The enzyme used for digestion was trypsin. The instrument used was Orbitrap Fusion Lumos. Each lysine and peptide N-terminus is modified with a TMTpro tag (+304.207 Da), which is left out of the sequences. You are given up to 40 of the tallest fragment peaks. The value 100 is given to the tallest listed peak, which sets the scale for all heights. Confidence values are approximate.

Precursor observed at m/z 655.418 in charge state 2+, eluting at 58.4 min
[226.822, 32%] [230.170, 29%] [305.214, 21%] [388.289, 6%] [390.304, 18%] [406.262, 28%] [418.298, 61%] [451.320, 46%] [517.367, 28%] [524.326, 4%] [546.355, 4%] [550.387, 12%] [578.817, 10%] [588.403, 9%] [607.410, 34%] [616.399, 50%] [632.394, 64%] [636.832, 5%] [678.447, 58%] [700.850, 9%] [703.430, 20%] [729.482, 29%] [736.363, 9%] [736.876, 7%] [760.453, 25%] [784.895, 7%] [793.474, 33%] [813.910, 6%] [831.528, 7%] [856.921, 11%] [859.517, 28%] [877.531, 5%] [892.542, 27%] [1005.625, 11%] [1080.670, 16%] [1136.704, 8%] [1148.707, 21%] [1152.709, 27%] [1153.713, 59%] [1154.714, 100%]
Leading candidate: LVDAGVK
How sure: firm
Modifications: only the fixed ones; Formula: C47[13C]14H106N10[15N]4O16; Bonds covered: 6 of 6; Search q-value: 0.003; Neutral mass: 1308.821 Da
Peak assignments: 305.214 intact tag; 390.304 a1; 418.298 b1; 451.320 y1; 517.367 b2; 550.387 y2; 607.410 y3; 632.394 b3; 678.447 y4; 703.430 b4; 760.453 b5; 793.474 y5; 831.528 a6; 859.517 b6; 892.542 y6